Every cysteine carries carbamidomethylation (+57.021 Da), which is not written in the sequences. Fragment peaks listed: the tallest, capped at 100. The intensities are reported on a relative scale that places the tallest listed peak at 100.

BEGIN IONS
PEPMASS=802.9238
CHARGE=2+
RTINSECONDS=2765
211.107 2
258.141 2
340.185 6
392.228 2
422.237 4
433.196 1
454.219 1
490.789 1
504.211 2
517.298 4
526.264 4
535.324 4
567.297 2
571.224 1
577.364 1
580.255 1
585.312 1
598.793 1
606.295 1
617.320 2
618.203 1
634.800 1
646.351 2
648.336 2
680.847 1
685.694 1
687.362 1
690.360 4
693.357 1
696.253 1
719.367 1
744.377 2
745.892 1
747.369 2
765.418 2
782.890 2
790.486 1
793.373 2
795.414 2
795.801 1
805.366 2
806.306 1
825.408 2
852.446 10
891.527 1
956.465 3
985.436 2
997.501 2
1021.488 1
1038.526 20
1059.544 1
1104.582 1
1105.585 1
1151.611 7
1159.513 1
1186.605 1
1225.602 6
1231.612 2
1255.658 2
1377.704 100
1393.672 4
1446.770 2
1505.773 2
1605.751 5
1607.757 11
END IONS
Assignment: VQPELWSTEIFQK - confident
Mods: none; Error: +5.3 ppm; Share of listed intensity explained: 63%; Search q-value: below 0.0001; Residues whose order the peaks leave open: P3-E4, T8-E9, F11-K13
Fragment assignments: 422.237 y3; 535.324 y4; 765.418 y6; 852.446 y7; 1038.526 y8; 1151.611 y9; 1377.704 y11; 1505.773 y12; 646.351 y5-H2O; 680.847 y11-NH3(2+); 744.377 y12-H2O(2+); 211.107 b2-NH3; 340.185 internal PEL; 504.211 internal WSTE; 526.264 internal PELW

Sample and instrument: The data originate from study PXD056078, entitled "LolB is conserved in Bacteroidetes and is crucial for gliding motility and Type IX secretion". Sample from Flavobacterium johnsoniae. Proteins were digested with trypsin. Spectra were acquired on timsTOF Pro.